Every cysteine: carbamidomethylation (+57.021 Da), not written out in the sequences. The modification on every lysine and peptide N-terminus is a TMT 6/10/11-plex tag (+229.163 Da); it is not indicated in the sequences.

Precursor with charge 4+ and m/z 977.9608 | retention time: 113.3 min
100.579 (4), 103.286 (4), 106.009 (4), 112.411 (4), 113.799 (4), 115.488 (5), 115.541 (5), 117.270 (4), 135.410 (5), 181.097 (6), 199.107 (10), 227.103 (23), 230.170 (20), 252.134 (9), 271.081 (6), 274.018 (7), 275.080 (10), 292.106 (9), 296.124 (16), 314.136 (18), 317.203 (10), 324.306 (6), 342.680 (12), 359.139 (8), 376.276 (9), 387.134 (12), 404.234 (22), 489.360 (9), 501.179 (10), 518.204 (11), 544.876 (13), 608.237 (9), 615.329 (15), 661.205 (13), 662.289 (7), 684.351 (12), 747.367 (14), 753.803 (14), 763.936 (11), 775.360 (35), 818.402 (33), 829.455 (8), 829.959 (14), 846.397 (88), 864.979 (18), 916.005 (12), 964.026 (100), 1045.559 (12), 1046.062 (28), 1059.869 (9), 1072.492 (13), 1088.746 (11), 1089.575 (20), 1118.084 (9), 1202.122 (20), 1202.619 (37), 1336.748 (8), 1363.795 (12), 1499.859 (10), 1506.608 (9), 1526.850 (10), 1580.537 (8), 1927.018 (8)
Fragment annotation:
376.276  y1 +K
489.360  y2 +L
1088.746  y5 +ELK
544.876  y5^2
1363.795  y7 +CD
763.936  y8^2 +Y
829.455  y9^2 +M
864.979  y10^2 +A
964.026  y12^2 +PT
1045.559  y13^2 +Y
1202.122  y16^2 +PES
317.203  b1 +S
404.234  b2 +S
615.329  b4 +PN
775.360  b5 +C
846.397  b6 +A
1072.492  b8 +PE
1506.608  b11 +CNC
747.367  a5
818.402  a6
181.097  int(PT-H2O)
199.107  int(PT)
227.103  int(PE)
275.080  int(NC)
296.124  int(PES-H2O)
314.136  int(PES)
387.134  int(PEC)
501.179  int(PECN)
661.205  int(PECNC)
230.170  intact tag
829.959  y9^2 M+1
1046.062  y13^2 M+1
1202.619  y16^2 M+1
Candidate sequences:
#1 SSPNCAPECNCPESYPTAMYCDELKLK, probability 99%
Modified residues: only the fixed ones; Elemental formula: C157[13C]12H265N38[15N]3O54S5; Monoisotopic mass: 3907.8168 Da; Bond coverage: 16 of 26; Source protein: Lumican (LUM, A0ABI7X631); Position in protein: 34-60; Organism: Felis catus; Precursor neutral mass: 3907.814 Da

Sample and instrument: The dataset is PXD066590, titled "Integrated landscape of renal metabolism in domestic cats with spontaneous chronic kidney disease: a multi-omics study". Source species: Felis catus. Conditions of this sample: material: kidney medulla. The protein sample was treated with trypsin for digestion. Tandem mass spectra were obtained on Orbitrap Fusion Lumos.